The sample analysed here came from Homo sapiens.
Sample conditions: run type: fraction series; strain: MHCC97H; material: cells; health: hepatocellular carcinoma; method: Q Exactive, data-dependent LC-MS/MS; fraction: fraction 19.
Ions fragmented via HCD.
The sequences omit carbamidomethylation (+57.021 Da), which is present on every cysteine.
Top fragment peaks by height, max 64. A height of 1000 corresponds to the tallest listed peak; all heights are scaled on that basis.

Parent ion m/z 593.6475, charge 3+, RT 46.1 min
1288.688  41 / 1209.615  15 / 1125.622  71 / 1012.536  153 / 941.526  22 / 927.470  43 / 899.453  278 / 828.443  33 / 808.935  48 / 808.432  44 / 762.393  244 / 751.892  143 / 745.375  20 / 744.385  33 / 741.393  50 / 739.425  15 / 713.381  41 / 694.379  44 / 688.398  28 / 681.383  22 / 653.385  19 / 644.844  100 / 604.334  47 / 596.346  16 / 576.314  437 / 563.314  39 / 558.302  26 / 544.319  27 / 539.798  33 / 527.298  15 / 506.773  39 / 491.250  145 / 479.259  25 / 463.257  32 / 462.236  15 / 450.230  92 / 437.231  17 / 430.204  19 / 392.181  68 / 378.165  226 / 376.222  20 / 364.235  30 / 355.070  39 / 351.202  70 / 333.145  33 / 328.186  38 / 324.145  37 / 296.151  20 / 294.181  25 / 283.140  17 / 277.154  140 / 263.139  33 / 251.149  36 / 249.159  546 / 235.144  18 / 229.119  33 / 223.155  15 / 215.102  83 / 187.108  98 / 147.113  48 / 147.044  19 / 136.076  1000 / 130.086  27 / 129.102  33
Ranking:
1. YLDVYLIHWPQGFK (0.99)
Monoisotopic mass: 1777.9192 Da; Mass error: +0.8 ppm; Matched intensity: 89%; Bond coverage: 13 of 13; Measured neutral mass: 1777.921 Da; Stretches of unproven order: none
Identified fragments: 147.113 is y1, 294.181 is y2, 351.202 is y3, 479.259 is y4, 576.314 is y5, 762.393 is y6, 899.453 is y7, 450.230 is y7^2+, 1012.536 is y8, 506.773 is y8^2+, 1125.622 is y9, 563.314 is y9^2+, 1288.688 is y10, 644.844 is y10^2+, 694.379 is y11^2+, 751.892 is y12^2+, 808.432 is y13^2+, 277.154 is b2, 392.181 is b3, 491.250 is b4, 129.102 is y1-18, 130.086 is y1-17, 462.236 is y4-17, 249.159 is a2, 463.257 is a4, 187.108 is internal-DV-28, 215.102 is internal-DV, 223.155 is internal-IH-28, 229.119 is internal-LD, 235.144 is internal-VY-28, 251.149 is internal-IH, 263.139 is internal-VY, 283.140 is internal-PQG, 296.151 is internal-HW-28, 324.145 is internal-HW, 328.186 is internal-LDV, 364.235 is internal-LIH, 376.222 is internal-VYL, 378.165 is internal-DVY, 437.231 is internal-IHW, 527.298 is internal-YLIH, 136.076 is imm Y, 808.935 is y13^2+ isotope